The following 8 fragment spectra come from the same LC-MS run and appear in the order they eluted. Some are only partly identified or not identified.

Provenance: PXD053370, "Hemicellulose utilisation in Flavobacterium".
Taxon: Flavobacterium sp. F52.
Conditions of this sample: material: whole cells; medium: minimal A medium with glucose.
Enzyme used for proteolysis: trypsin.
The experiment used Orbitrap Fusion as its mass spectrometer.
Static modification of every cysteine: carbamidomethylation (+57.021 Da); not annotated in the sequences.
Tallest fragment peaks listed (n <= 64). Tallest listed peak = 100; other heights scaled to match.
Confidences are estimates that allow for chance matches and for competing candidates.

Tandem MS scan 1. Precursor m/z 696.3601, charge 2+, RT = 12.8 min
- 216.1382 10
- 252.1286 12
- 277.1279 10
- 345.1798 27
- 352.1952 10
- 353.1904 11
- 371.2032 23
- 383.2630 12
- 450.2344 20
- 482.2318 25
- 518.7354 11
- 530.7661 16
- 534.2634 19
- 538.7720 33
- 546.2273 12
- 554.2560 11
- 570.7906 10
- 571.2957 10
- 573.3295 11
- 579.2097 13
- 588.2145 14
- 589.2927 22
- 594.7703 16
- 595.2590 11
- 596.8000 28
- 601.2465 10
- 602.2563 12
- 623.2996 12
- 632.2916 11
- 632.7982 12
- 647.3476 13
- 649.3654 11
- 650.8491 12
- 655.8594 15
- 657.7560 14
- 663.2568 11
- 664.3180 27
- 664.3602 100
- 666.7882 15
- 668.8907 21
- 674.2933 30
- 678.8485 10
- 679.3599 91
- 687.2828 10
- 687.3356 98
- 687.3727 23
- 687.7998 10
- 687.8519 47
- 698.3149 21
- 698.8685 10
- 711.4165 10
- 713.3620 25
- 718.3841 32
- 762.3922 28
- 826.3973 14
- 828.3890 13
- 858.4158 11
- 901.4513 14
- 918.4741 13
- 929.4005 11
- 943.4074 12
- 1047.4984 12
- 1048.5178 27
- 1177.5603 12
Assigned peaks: 679.3599 = y7+; 826.3973 = y8+ +M(ox); 482.2318 = y9++ +H; 538.7720 = y10++ +L; 589.2927 = y11++ +T; 713.3620 = b6+; 762.3922 = y8-CH4SO+; 450.2344 = y9-CH4SO++; 649.3654 = b6-CH4SO+; 664.3602 = prec-CH4SO++; 687.8519 = prec-NH3++; 352.1952 = internal-TLH
Possible identities:
1. ITTLHM(ox)PGGHGVR	fairly confident, 90%
Explained intensity: 33%
Measured neutral mass: 1390.706 Da

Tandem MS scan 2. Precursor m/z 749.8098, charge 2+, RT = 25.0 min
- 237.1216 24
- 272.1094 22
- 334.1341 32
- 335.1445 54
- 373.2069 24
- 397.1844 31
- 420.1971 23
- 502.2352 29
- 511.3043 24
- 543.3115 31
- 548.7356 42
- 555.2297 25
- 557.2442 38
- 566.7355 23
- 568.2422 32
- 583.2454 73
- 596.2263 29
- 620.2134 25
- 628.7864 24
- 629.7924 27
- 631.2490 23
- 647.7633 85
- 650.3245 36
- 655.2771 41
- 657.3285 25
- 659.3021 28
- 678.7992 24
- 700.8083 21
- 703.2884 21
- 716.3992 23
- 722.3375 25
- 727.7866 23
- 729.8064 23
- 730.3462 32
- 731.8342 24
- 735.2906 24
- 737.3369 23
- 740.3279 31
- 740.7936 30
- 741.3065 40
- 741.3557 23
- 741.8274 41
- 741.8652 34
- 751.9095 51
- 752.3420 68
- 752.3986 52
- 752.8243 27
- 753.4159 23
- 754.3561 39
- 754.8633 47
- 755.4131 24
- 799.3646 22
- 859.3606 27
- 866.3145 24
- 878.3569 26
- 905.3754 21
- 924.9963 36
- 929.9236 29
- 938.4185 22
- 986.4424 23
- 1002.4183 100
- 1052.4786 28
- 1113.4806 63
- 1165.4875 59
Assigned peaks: 1002.4183 = y10+; 1165.4875 = y11+ +Y; 583.2454 = y11++; 647.7633 = y12++ +E; 334.1341 = b3+ +GFE; 938.4185 = y10-CH4SO+; 740.7936 = prec-H2O++; 741.3065 = prec-NH3++
Possible identities:
1. GFEYGSGFSGSEM(ox)K	tentative, 60%
Measured neutral mass: 1497.605 Da

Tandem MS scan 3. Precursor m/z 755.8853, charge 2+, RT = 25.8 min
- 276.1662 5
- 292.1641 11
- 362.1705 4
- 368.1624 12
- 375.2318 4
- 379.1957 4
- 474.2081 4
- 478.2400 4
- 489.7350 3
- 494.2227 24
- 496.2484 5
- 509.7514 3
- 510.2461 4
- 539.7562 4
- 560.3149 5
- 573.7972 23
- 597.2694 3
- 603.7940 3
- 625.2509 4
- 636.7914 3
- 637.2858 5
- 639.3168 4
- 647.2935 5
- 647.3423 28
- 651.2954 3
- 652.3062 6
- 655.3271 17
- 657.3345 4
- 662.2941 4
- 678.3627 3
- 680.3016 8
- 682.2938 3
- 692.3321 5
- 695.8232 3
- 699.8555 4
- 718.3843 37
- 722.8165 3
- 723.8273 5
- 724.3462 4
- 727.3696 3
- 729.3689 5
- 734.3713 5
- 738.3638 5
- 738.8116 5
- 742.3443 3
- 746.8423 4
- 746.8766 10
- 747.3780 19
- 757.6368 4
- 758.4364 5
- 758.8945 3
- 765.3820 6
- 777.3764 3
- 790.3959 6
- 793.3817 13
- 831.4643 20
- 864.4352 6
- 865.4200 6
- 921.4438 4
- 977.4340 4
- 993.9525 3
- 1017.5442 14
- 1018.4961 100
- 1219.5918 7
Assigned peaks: 276.1662 = y2+ +TR; 375.2318 = y3+ +V; 560.3149 = y5+ +QG; 647.3423 = y6+ +S; 718.3843 = y7+ +A; 831.4643 = y8+ +I; 1017.5442 = y9+ +W; 1219.5918 = y11+ +SD; 292.1641 = b2+ +KY; 379.1957 = b3+ +S; 494.2227 = b4+ +D; 680.3016 = b5+ +W; 793.3817 = b6+ +I; 864.4352 = b7+ +A; 362.1705 = b3-NH3+; 662.2941 = b5-H2O+; 652.3062 = a5+; 746.8766 = prec-H2O++; 747.3780 = prec-NH3++
Possible identities:
1. KYSDWIASQGVTR	confident, 99%
Explained intensity: 42%
Measured neutral mass: 1509.756 Da

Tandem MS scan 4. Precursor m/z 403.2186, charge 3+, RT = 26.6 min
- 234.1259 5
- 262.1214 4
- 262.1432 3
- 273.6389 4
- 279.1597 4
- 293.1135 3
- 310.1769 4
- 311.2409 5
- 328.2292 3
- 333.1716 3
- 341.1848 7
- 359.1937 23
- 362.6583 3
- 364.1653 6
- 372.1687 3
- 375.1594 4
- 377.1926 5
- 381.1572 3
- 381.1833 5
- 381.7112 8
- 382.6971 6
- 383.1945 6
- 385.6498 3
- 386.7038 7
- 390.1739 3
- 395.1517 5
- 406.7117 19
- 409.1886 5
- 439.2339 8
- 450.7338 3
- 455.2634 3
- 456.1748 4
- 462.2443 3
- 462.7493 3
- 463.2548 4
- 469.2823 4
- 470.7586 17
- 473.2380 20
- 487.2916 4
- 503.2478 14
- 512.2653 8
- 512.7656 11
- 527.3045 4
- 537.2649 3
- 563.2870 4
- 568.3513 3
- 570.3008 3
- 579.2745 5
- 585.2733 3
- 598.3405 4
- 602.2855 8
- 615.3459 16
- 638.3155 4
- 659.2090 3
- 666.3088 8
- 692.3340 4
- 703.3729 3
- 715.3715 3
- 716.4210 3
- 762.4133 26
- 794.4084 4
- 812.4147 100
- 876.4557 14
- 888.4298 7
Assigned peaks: 262.1432 = y2+ +DK; 359.1937 = y3+ +P; 487.2916 = y4+ +K; 615.3459 = y5+ +Q; 762.4133 = y6+ +F; 381.7112 = y6++; 876.4557 = y7+ +N; 512.2653 = y8++ +F; 341.1848 = y3-H2O+; 469.2823 = y4-H2O+; 409.1886 = internal-FNF
Possible identities:
1. AIFNFQKPDK	confident, 99%
Explained intensity: 24%
Measured neutral mass: 1206.634 Da

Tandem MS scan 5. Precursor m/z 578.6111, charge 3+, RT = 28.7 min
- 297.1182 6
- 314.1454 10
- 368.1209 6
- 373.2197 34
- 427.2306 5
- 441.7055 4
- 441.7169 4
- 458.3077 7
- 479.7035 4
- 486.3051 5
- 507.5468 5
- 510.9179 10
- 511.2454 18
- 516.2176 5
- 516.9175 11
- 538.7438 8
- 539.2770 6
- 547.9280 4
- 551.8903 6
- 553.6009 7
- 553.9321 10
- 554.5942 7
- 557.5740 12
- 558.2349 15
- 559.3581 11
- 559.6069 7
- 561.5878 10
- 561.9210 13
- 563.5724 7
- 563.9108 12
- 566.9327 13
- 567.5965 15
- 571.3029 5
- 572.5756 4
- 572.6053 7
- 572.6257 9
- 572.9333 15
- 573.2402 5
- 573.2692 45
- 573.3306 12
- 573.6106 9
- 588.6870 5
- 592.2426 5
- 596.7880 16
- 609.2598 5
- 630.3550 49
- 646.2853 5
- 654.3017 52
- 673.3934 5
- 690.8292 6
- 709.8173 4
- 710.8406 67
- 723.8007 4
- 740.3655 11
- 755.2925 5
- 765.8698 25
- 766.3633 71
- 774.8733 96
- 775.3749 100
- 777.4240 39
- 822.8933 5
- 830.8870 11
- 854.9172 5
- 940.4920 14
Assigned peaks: 373.2197 = y3+ +PTR; 486.3051 = y4+ +I; 573.3306 = y5+ +S; 630.3550 = y6+ +G; 777.4240 = y7+ +F; 940.4920 = y8+ +Y; 539.2770 = y9++ +H; 596.7880 = y10++ +D; 654.3017 = y11++ +D; 710.8406 = y12++ +L; 774.8733 = y13++ +Q; 516.9175 = y13+++; 559.6069 = y14+++ +Q; 314.1454 = b3+ +GQQ; 427.2306 = b4+ +L; 765.8698 = y13-H2O++; 766.3633 = y13-NH3++; 297.1182 = b3-NH3+; 572.6053 = prec-H2O+++; 572.9333 = prec-NH3+++; 368.1209 = internal-DDH; 775.3749 = y13++ 13C
Possible identities:
1. GQQLDDHYFGSIPTR	confident, 99%
Explained intensity: 65%
Measured neutral mass: 1732.811 Da

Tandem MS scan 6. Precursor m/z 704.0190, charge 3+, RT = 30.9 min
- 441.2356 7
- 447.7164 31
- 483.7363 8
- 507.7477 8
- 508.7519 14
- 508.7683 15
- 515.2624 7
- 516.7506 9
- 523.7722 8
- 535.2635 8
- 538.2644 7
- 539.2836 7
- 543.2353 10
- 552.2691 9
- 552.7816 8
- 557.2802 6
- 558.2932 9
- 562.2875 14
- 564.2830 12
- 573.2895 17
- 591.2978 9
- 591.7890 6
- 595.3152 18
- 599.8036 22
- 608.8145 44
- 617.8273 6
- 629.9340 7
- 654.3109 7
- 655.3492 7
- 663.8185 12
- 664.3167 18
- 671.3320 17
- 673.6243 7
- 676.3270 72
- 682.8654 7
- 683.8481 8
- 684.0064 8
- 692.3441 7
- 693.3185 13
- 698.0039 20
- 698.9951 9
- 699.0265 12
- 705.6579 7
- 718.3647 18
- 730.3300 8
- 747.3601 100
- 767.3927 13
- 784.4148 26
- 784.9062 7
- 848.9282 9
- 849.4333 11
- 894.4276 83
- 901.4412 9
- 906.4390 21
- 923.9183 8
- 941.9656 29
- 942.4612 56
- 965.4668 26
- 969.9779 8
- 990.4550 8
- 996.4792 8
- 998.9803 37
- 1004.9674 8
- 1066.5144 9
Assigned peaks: 562.2875 = y5+; 676.3270 = y6+ +N; 747.3601 = y7+ +A; 894.4276 = y8+ +F; 447.7164 = y8++; 965.4668 = y9+ +A; 1066.5144 = y10+ +T; 663.8185 = y12++ +PY; 848.9282 = y15++ +EKL; 906.4390 = y16++ +D; 941.9656 = y17++ +A; 998.9803 = y18++ +N; 543.2353 = b5+; 671.3320 = b6+ +K; 784.4148 = b7+ +L; 441.2356 = b8++ +P; 573.2895 = b10++ +YT; 608.8145 = b11++ +A; 730.3300 = y7-NH3+; 990.4550 = y18-NH3++; 654.3109 = b6-NH3+; 767.3927 = b7-NH3+; 564.2830 = b10-H2O++; 599.8036 = b11-H2O++; 923.9183 = b17-H2O++; 698.0039 = prec-H2O+++; 664.3167 = y12++ 13C; 849.4333 = y15++ 13C; 942.4612 = y17++ 13C
Possible identities:
1. INADEKLPYTAFANSDNVK	confident, 99%
Explained intensity: 71%
Measured neutral mass: 2109.035 Da

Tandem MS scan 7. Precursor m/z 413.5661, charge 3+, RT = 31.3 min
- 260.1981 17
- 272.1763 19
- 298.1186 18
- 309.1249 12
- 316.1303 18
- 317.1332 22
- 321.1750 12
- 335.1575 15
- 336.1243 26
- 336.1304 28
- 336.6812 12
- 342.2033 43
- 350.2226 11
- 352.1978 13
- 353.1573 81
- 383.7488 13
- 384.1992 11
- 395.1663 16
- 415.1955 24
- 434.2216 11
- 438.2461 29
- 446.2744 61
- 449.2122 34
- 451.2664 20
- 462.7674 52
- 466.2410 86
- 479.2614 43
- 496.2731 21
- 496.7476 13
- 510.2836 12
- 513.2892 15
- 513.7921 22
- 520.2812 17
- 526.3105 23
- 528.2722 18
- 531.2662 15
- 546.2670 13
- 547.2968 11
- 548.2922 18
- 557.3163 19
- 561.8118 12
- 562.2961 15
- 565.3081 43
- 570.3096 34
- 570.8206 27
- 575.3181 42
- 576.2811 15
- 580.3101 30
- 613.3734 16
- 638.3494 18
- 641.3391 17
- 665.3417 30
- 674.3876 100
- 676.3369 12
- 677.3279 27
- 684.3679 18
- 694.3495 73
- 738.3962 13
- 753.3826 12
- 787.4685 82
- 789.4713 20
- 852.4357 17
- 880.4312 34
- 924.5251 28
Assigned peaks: 260.1981 = y2+ +LK; 446.2744 = y3+ +W; 575.3181 = y4+ +E; 674.3876 = y5+ +V; 787.4685 = y6+ +I; 924.5251 = y7+ +H; 462.7674 = y7++; 513.2892 = y8++ +T; 570.3096 = y9++ +N; 565.3081 = b5+; 547.2968 = b5-H2O+; 342.2033 = internal-IVE; 352.1978 = internal-THI; 353.1573 = internal-NTH; 415.1955 = internal-VEW; 451.2664 = internal-THIV; 466.2410 = internal-NTHI; 479.2614 = internal-HIVE
Possible identities:
1. VNTHIVEWLK	confident, 99%
Explained intensity: 47%
Measured neutral mass: 1237.676 Da

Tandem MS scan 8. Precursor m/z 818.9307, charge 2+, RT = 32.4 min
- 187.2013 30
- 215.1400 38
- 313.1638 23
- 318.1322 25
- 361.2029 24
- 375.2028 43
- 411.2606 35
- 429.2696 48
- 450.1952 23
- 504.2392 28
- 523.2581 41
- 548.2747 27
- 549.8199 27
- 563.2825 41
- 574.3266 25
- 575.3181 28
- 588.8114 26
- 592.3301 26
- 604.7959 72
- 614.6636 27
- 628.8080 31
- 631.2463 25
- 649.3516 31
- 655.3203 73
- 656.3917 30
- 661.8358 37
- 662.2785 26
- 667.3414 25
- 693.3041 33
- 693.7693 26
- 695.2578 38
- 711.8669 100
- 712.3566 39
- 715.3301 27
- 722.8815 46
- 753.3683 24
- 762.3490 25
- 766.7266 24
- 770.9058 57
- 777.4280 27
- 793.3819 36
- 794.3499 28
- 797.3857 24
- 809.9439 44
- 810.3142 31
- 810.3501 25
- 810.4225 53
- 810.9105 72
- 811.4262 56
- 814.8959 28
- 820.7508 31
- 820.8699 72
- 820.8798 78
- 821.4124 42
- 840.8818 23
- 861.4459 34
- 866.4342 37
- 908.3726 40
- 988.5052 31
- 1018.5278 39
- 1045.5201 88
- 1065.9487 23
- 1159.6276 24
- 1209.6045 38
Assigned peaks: 375.2028 = y3+ +AER; 988.5052 = y9+; 1045.5201 = y10+ +G; 523.2581 = y10++; 604.7959 = y11++ +Y; 655.3203 = y12++ +T; 711.8669 = y13++ +L; 215.1400 = b2+ +TI; 429.2696 = b4+ +LT; 592.3301 = b5+ +Y; 649.3516 = b6+ +G; 777.4280 = b7+ +Q; 411.2606 = b4-H2O+; 574.3266 = b5-H2O+; 810.4225 = prec-NH3++; 450.1952 = internal-TYGQ
Possible identities:
1. TILTYGQGESLVAER	confident, 99%
Explained intensity: 31%
Measured neutral mass: 1635.847 Da